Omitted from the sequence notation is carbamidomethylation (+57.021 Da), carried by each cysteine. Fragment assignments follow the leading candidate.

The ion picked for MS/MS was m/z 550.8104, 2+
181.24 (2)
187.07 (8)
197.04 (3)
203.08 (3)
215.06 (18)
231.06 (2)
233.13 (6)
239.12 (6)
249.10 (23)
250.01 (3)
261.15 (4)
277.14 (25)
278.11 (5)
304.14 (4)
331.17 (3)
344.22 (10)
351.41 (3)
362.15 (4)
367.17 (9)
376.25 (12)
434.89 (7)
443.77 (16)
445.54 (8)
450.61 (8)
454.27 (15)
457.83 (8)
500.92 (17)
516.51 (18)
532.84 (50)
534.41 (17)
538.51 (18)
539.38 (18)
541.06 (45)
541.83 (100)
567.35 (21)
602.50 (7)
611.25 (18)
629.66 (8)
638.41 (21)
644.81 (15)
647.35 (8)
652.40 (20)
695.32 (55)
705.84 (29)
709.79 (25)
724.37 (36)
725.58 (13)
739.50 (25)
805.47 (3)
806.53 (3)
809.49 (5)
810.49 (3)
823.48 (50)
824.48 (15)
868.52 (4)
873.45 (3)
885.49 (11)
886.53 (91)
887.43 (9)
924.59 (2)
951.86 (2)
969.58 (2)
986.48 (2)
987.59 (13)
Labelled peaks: 367.17 is y3 | 454.27 is y4 | 567.35 is y5 | 638.41 is y6 | 739.50 is y7 | 886.53 is y8 | 443.77 is y8++ | 987.59 is y9 | 215.06 is b2 | 362.15 is b3 | 534.41 is b5 | 647.35 is b6 | 868.52 is y8-H2O | 969.58 is y9-H2O | 197.04 is b2-H2O | 344.22 is b3-H2O | 541.83 is prec-H2O++ | 887.43 is y8 13C
Peptide: ITFTALSSEK[+4.0251]
Probability correct: 99%
Modifications: a SILAC label on K10
Matched intensity: 38%
Residues whose order the peaks leave open: S8-K10

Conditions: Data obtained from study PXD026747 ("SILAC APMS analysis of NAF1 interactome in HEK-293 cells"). Origin (species): Homo sapiens. Experimental condition: strain: Flp-In T-REx 293; material: cells; time: 3 h induction. The peptides come from proteins digested with trypsin. MS instrument: LTQ Orbitrap Elite. Low-resolution MS/MS; allow 0.5 m/z on fragment masses.